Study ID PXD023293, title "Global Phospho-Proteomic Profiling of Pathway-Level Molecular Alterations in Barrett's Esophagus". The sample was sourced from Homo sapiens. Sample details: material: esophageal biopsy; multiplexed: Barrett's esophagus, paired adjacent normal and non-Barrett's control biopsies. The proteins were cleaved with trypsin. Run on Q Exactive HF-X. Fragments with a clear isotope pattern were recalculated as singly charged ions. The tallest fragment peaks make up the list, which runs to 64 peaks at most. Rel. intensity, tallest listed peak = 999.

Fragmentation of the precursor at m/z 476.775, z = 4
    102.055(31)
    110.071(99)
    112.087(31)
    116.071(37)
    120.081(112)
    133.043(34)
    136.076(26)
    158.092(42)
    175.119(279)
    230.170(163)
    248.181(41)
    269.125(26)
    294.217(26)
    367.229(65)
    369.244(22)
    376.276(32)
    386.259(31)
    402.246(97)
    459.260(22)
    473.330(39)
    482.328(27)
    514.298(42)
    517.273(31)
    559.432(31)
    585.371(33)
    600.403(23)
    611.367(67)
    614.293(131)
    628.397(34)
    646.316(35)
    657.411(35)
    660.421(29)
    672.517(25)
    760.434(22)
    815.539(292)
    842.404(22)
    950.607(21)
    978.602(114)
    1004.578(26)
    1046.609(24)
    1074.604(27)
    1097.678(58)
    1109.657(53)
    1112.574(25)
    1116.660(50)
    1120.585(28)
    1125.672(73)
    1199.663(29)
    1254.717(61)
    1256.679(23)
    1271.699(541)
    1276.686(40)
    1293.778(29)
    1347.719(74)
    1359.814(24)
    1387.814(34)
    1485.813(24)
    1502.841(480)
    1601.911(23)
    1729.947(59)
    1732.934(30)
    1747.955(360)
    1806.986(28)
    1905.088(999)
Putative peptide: [+229.1629]-RLEC[+57.0215]LK[+229.1629]EDVQR [99%]
Chemical formula: C75[13C]8H144N22[15N]2O24S
Calculated monoisotopic mass: 1903.0715 Da
Explained intensity: 29%
Cleavages seen: 7 of 10
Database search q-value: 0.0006
Protein match: Cell division cycle 5-like protein (CDC5L, Q99459)
Position in protein: 766-776
Organism: Homo sapiens
Neutral mass: 1903.071 Da
Fragment assignments:
175.12: y1
402.25: y3
517.27: y4
646.32: y5
1116.66: y7
1276.69: y8
628.40: b3
1387.81: b7
1502.84: b8
1601.91: b9
158.09: y1-17
482.33: b2-17
611.37: b3-17
1485.81: b8-17
600.40: a3
1359.81: a7
102.06: imm E
112.09: imm R-17
133.04: imm C(cam)
230.17: whole tag